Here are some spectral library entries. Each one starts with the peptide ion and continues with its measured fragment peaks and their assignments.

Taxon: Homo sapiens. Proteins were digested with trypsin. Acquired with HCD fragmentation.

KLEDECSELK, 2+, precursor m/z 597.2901
[101.108, 64] (a1) / [102.055, 54] (immonium E)
[104.054, 50] / [110.072, 47]
[129.103, 1000] (y1-H2O) / [130.087, 166] (y1-NH3)
[147.113, 311] (y1) / [171.076, 38]
[189.087, 162] (SE-CO internal) / [197.165, 119]
[217.082, 267] (SE internal) / [224.176, 47] (b2-H2O)
[225.159, 45] (b2-NH3) / [233.096, 50]
[242.186, 124] (b2) / [260.197, 296] (y2)
[353.218, 38] (b3-H2O) / [371.229, 70] (b3)
[372.702, 58] / [476.272, 46] (y4)
[482.310, 43] / [486.257, 55] (b4)
[579.278, 93] (y5) / [588.285, 68] (prec-H2O 2+)
[588.778, 220] (prec-NH3 2+) / [708.323, 99] (y6)
[743.395, 131] / [744.398, 222]
[805.343, 55] (b7) / [806.292, 42]
[823.351, 168] (y7) / [844.440, 43]
[845.446, 70] / [916.374, 62] (b8-H2O)
[917.364, 42] (b8-NH3) / [934.383, 319] (b8)
[952.394, 536] (y8) / [976.492, 88]
[1047.466, 101] (b9) / [1065.477, 470] (y9)
P(correct): 0.99

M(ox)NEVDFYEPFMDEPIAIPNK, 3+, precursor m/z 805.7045
[102.056, 130] (immonium E) / [104.053, 63] (immonium M)
[120.081, 162] (immonium F) / [136.076, 264] (immonium Y)
[147.113, 83] (y1) / [175.119, 87]
[183.150, 154] (PI-CO internal) / [211.145, 137] (PI internal)
[212.103, 117] (PN internal) / [217.134, 205] (PF-CO internal)
[245.128, 145] (PF internal) / [261.156, 104] (y2)
[262.087, 103] (b2) / [282.181, 142] (PIA internal)
[302.009, 107] / [322.188, 115]
[358.209, 1000] (y3) / [376.737, 93] (y7 2+)
[391.128, 118] (b3) / [399.226, 66]
[471.294, 134] (y4) / [490.201, 93] (b4)
[491.198, 189] (PFMD internal) / [526.250, 65]
[542.331, 118] (y5) / [592.247, 67]
[605.229, 91] (b5) / [620.242, 134] (PFMDE internal)
[686.357, 101] (y12 2+) / [692.380, 62]
[752.298, 149] (b6) / [752.467, 245] (y7)
[881.514, 68] (y8) / [901.410, 66]
[996.536, 142] (y9) / [1044.401, 190] (b8)
[1127.575, 117] (y10) / [1274.666, 61] (y11)
[1371.705, 135] (y12) / [1663.629, 68] (b13)
P(correct): 0.99

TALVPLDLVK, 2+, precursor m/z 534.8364
[101.072, 57] / [110.072, 71]
[120.081, 127] / [129.103, 97] (y1-H2O)
[130.087, 48] (y1-NH3) / [136.076, 39]
[145.097, 479] (a2) / [147.113, 108] (y1)
[173.092, 673] (b2) / [175.119, 31]
[183.150, 36] (PL-CO internal) / [185.129, 42] (AL internal)
[185.165, 182] (LV-CO internal) / [201.124, 28]
[211.145, 30] (PL internal) / [213.160, 66] (LV internal)
[241.155, 114] / [246.182, 34] (y2)
[268.166, 22] (b3-H2O) / [286.176, 524] (b3)
[294.181, 49] / [326.171, 253] (PLD internal)
[328.187, 22] (DLV internal) / [342.718, 168] (y6 2+)
[357.251, 42] (a4) / [359.265, 76] (y3)
[385.245, 30] (b4) / [411.260, 86]
[425.241, 31] (VPLD internal) / [439.256, 281] (PLDL internal)
[474.292, 67] (y4) / [510.330, 81]
[516.246, 32] / [538.325, 192] (PLDLV internal)
[587.377, 38] (y5) / [637.392, 25]
[651.409, 31] / [684.430, 1000] (y6)
[783.498, 238] (y7) / [896.583, 178] (y8)
P(correct): 0.99

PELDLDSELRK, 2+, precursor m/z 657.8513
[110.072, 86] / [120.081, 155]
[129.103, 130] (y1-H2O) / [130.086, 60] (y1-NH3)
[136.076, 138] / [147.113, 115] (y1)
[157.134, 64] / [173.129, 65]
[175.120, 125] / [199.108, 547] (a2)
[201.124, 77] / [203.553, 145]
[215.139, 77] / [227.103, 1000] (b2)
[340.188, 238] (b3) / [365.184, 70]
[416.300, 105] (y3) / [455.214, 354] (b4)
[540.307, 69] / [544.802, 201] (y9 2+)
[584.796, 72] (b10 2+) / [586.337, 122]
[593.803, 137] / [600.315, 83] (y10-H2O 2+)
[609.324, 82] (y10 2+) / [632.375, 292] (y5)
[639.841, 106] / [648.844, 114] (prec-H2O 2+)
[683.326, 117] (b6) / [714.384, 83]
[731.400, 64] / [747.400, 364] (y6)
[844.490, 95] / [847.416, 68]
[860.486, 371] (y7) / [915.523, 62]
[960.503, 106] / [975.511, 511] (y8)
[1088.596, 751] (y9) / [1217.640, 304] (y10)
P(correct): 0.99